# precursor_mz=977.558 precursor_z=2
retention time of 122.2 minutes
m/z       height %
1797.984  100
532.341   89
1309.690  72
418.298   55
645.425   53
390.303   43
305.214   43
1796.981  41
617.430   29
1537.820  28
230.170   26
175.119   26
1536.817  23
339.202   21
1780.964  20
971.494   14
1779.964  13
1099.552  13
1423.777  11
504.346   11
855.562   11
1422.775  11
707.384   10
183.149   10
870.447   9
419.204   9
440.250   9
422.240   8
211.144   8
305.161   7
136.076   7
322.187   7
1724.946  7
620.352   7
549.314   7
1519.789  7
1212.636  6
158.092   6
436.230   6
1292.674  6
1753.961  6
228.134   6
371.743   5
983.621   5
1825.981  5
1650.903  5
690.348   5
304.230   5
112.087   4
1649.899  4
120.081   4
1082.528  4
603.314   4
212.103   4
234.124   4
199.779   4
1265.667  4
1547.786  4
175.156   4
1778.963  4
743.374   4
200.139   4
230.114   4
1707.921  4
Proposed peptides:
1. (tmtpro)-INLPIQTYSALNFR [0.99]
Formula: C84[13C]7H145N21[15N]2O24; Calculated monoisotopic mass: 1953.1008 Da; Intensity explained: 72%; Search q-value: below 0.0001; Protein: Desmin (DES, P17661); Observed mass: 1953.101 Da; Residues whose order the peaks leave open: none
Labelled peaks: 532.34 (b2); 1309.69 (y11); 418.30 (b1); 645.43 (b3); 390.30 (a1); 305.21 (intact tag); 617.43 (a3); 1537.82 (y13 M+1); 175.12 (y1); 1536.82 (y13); 339.20 (internal PIQ); 971.49 (y8); 1099.55 (y9); 1423.78 (y12 M+1); 504.35 (a2); 855.56 (b5); 1422.78 (y12); 707.38 (y6); 183.15 (internal LP-CO); 870.45 (y7); 419.20 (y3-NH3); 440.25 (internal PIQT); 211.14 (internal LP); 305.16 (y2-NH3); 136.08 (Y immonium); 322.19 (y2); 620.35 (y5); 549.31 (y4); 1519.79 (y13-NH3); 1212.64 (y10); 158.09 (y1-NH3); 436.23 (y3); 1292.67 (y11-NH3); 228.13 (internal NL); 983.62 (b6); 690.35 (internal PIQTYS); 112.09 (R-NH3 immonium); 120.08 (F immonium); 1082.53 (y9-NH3); 603.31 (internal PIQTY); 212.10 (internal QT-H2O); 200.14 (internal NL-CO); 230.11 (internal QT)

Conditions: Taxon: Homo sapiens. Cleaved with trypsin. Fragmentation was carried out by HCD, with Orbitrap Exploris 480 as the instrument.